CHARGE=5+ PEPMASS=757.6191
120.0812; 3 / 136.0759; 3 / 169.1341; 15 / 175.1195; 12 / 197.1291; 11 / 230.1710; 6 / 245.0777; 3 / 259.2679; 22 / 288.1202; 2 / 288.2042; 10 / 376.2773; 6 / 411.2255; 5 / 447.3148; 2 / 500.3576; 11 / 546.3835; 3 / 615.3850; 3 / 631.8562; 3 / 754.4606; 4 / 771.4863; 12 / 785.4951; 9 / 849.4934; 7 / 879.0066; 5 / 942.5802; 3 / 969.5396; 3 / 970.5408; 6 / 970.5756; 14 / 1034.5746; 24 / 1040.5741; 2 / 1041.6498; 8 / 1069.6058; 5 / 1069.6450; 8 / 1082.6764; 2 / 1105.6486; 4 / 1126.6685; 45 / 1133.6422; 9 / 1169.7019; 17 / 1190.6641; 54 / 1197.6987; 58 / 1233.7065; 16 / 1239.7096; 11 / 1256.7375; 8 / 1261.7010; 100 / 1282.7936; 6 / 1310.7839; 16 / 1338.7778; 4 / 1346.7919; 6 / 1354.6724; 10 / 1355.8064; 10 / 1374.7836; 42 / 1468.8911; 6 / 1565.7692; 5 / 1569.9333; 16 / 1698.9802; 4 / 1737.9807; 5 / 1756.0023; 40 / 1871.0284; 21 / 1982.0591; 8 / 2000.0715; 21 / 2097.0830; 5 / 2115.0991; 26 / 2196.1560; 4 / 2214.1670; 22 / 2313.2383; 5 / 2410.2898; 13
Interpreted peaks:
169.1341: int. PV-CO
175.1195: y1
197.1291: int. PV
230.1710: intact tag
245.0777: int. DE
288.1202: int. GET
288.2042: y2
411.2255: int. PVVD
500.3576: y4
615.3850: y5
754.4606: y6-NH3
771.4863: y6
785.4951: b3-CH4SO
849.4934: b3
970.5408: y8-NH3
970.5756: b5-CH4SO
1034.5746: b5
1069.6058: y9-NH3
1069.6450: b6-CH4SO
1105.6486: a6
1126.6685: b7-CH4SO
1133.6422: b6
1190.6641: b7
1197.6987: b8-CH4SO
1233.7065: a8
1239.7096: y11-NH3
1256.7375: y11
1261.7010: b8
1310.7839: b9-CH4SO
1338.7778: y12-NH3
1346.7919: a9
1355.8064: y12
1374.7836: b9
1468.8911: y13
1569.9333: y14
1698.9802: y15
1737.9807: y16-H2O
1756.0023: y16
1871.0284: y17
1982.0591: y18-H2O
2000.0715: y18
2097.0830: y19-H2O
2115.0991: y19
2196.1560: y20-H2O
2214.1670: y20
2313.2383: y21
2410.2898: y22
Match: [TMT6plex]-M[Oxidation]K[TMT6plex]DANVGAIPVVDEDGETLVGIVTDRDLVLR
Confidence in the match: 99%
Mods: a TMT 6/10/11-plex tag on the N-terminus, oxidation on M1 and a TMT 6/10/11-plex tag on K2; Error: +2.6 ppm; Species: Bacillus subtilis; Neutral mass: 3783.059 Da; Stretches of unproven order: M1-D3, A4-N5, G21-D25, L28-V29

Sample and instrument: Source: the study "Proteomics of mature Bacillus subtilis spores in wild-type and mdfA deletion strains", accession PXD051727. The specimen is from Bacillus subtilis PY79. Recorded for this sample: strain: PY79; material: mature spores; extract: high pH reversed-phase peptide fraction; fraction: 3. Digestion: trypsin. What were the spectra measured on? Orbitrap Fusion.